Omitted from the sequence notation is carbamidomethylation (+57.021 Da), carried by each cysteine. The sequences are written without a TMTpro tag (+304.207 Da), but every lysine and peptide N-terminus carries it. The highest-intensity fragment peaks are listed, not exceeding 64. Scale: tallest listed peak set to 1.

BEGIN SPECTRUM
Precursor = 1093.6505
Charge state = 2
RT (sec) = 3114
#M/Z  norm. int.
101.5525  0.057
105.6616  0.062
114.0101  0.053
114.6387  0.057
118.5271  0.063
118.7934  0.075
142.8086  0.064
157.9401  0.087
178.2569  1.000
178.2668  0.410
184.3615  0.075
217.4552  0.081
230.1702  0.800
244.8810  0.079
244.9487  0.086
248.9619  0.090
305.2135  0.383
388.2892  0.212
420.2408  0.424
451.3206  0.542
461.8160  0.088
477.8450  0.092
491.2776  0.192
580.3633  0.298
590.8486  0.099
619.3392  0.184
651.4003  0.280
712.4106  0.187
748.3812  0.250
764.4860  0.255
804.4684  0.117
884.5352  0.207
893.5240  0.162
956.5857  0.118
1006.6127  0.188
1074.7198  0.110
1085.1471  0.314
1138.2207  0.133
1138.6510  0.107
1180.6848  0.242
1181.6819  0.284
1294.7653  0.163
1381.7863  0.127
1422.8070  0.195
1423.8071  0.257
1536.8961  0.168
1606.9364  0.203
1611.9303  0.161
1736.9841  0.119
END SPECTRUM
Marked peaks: 451.3206 (y1) | 580.3633 (y2) | 651.4003 (y3) | 764.4860 (y4) | 893.5240 (y5) | 1006.6127 (y6) | 420.2408 (b1) | 491.2776 (b2) | 619.3392 (b3) | 748.3812 (b4) | 1180.6848 (b5) | 590.8486 (b5²⁺) | 1422.8070 (b7) | 1606.9364 (b9) | 305.2135 (whole tag) | 1181.6819 (b5 M+1) | 1423.8071 (b7 M+1)
Ranking: {"DAQEKLELAEK": "99%"}
Modifications: only the fixed ones
Molecular formula: C78[13C]21H167N17[15N]6O30
Theoretical neutral mass: 2185.2776 Da
Mass error: +4.1 ppm
Intensity explained: 44%
Cleavages seen: 10 of 10
Observed mass: 2185.286 Da
Order not shown by the fragments: none

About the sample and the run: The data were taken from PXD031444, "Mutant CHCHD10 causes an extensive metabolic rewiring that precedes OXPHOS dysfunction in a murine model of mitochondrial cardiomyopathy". The biological source of the sample is Mus musculus. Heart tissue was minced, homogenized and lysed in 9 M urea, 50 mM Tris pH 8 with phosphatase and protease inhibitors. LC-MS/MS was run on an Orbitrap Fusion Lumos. Sample details: material: heart. Proteins were subjected to digestion with trypsin. Instrument: Orbitrap Fusion Lumos (fragmentation by HCD).